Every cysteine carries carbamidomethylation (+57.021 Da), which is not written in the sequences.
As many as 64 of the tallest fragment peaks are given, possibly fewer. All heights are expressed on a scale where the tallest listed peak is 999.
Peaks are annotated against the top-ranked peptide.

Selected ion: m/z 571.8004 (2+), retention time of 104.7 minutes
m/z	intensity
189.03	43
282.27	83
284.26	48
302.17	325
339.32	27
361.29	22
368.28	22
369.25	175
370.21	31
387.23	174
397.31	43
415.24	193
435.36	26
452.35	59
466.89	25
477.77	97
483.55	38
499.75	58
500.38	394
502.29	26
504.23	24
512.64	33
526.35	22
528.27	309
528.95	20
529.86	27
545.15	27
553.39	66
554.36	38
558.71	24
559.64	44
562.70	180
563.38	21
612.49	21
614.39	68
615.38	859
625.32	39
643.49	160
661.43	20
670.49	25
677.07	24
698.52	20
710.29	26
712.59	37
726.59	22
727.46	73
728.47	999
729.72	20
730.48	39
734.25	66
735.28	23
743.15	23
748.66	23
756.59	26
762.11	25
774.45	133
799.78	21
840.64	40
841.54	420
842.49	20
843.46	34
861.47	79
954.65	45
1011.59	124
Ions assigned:
282.27,y2 +PR(+10.01)
369.25,y3 +S
500.38,y4 +M
615.38,y5 +D
728.47,y6 +L
841.54,y7 +L
954.65,y8 +L
477.77,y8++
1011.59,y9 +G
302.17,b3 +MGL
415.24,b4 +L
528.27,b5 +L
643.49,b6 +D
774.45,b7 +M
861.47,b8 +S
284.26,b3-H2O
397.31,b4-H2O
625.32,b6-H2O
843.46,b8-H2O
387.23,a4
562.70,p-H2O++
370.21,y3 13C
842.49,y7 13C
Likeliest peptide: MGLLLDMSPR(+10.01) (confidence 99%)
Modified residues: a heavy SILAC label on R10; Chemical formula: C42[13C]6H85N9[15N]4O14S2; Precursor error: -0.1 ppm; Order not shown by the fragments: P9-R10

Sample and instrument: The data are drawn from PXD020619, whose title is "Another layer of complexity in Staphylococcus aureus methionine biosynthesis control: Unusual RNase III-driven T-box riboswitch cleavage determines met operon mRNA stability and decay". The sample was prepared from Staphylococcus aureus subsp. aureus str. Newman. Protease: trypsin. Dissociation method: CID. Fragments were measured at unit resolution, so match them within 0.5 m/z.